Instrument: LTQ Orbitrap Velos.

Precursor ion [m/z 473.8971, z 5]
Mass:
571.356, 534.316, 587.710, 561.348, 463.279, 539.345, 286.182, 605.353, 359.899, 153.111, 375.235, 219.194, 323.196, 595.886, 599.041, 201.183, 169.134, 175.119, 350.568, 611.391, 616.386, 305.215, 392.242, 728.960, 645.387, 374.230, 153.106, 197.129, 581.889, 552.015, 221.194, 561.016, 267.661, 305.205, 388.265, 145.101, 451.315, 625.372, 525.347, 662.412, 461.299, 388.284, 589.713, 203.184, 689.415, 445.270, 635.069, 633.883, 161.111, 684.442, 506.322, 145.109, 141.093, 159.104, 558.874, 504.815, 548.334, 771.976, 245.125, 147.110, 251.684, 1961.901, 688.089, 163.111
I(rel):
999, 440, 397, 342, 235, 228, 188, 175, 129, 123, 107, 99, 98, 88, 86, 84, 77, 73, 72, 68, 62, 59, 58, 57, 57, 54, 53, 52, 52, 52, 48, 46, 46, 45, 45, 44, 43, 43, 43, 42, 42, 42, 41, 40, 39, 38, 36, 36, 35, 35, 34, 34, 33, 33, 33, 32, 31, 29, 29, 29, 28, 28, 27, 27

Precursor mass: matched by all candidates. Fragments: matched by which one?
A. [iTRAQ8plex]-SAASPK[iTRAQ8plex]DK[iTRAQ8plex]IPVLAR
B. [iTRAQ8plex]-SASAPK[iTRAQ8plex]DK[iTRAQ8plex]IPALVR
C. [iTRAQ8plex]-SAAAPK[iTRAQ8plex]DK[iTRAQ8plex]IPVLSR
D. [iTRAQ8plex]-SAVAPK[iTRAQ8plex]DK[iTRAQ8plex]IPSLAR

C fits best. Looking at matched b and y ions, we get 6 for A, 4 for B, 17 for C and 5 for D.

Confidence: 99%
Interpreted peaks:
| m/z | ion |
|---|---|
| 175.119 | y1 |
| 375.235 | y3 |
| 571.356 | y5 |
| 286.182 | y5^2+ |
| 684.442 | y6 |
| 558.874 | y7^2+ |
| 616.386 | y8^2+ |
| 587.710 | y10^3+ |
| 611.391 | y11^3+ |
| 635.069 | y12^3+ |
| 392.242 | b1 |
| 463.279 | b2 |
| 534.316 | b3 |
| 605.353 | b4 |
| 625.372 | b7^2+ |
| 561.348 | b8^3+ |
| 599.041 | b9^3+ |
| 245.125 | y2-NH3 |
| 445.270 | b2-H2O |
| 506.322 | a3 |
| 169.134 | PV-CO internal |
| 197.129 | PV internal |
| 548.334 | K[iTRAQ8plex]D internal |
| 645.387 | PK[iTRAQ8plex]D internal |
| 305.215 | cleaved tag |